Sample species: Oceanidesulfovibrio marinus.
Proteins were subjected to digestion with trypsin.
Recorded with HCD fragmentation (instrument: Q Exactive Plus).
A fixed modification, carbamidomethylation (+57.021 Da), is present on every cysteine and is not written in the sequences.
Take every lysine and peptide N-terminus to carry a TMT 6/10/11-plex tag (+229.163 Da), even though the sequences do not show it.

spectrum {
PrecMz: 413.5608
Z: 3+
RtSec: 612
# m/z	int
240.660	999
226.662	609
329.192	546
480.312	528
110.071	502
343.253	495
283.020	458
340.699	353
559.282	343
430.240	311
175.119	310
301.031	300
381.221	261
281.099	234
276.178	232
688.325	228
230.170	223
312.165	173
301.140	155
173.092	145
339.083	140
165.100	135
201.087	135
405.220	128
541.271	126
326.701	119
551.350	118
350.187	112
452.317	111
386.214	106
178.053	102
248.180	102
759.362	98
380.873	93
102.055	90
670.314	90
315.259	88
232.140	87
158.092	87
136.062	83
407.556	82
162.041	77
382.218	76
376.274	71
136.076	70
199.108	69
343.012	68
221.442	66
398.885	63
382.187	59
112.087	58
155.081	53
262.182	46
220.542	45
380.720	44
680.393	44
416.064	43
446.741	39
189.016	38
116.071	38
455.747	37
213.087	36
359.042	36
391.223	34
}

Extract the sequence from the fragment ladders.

Neutral mass 1237.661 Da (precursor m/z 413.5608, 3+).

Beginning at water plus a proton (19.018), read the y ions from the C-terminus:
y1 175.119: +156.101 = R
y2 232.140: +57.021 = G
y3 329.192: +97.052 = P
y4 430.240: +101.048 = T
y5 559.282: +129.042 = E
y6 688.325: +129.043 = maybe E
y7 759.362: +71.037 = A
Interval from the last y ion to the full peptide (MH+): 479.31 = a gap, perhaps H + L/I, after taking off the terminal +229.16

For the b series, read from the N-terminus and start from a proton (1.007):
b1 343.253: +342.246 = L/I with the terminal +229.16
b2 480.312: +137.059 = H
b3 551.350: +71.038 = A
b4 680.393: +129.043 = maybe E

What the steps support is LHA[gap 129.043]ETPGR; they leave the rest open. L is written for L/I.

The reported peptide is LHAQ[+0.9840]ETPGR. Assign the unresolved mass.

Gap 129.043 -> Q[+0.9840] (129.043)
Its calculated mass is 1237.662 Da, and the precursor gives 1237.661.

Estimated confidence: near certain
Fragment annotation: 102.055 -> imm. E, 110.071 -> imm. H, 112.087 -> imm. R-NH3, 155.081 -> internal PG, 158.092 -> y1-NH3, 165.100 -> y3++, 173.092 -> internal AQ[+0.9840]-CO, 175.119 -> y1, 199.108 -> internal TP, 201.087 -> internal AQ[+0.9840], 230.170 -> tag ion, 232.140 -> y2, 240.660 -> b2++, 276.178 -> b3++, 312.165 -> y3-NH3, 315.259 -> a1, 329.192 -> y3, 340.699 -> b4++, 343.253 -> b1, 405.220 -> b5++, 407.556 -> precursor-H2O+++, 430.240 -> y4, 446.741 -> b6-H2O++, 452.317 -> a2, 455.747 -> b6++, 480.312 -> b2, 541.271 -> y5-H2O, 551.350 -> b3, 559.282 -> y5, 670.314 -> y6-H2O, 680.393 -> b4, 688.325 -> y6, 759.362 -> y7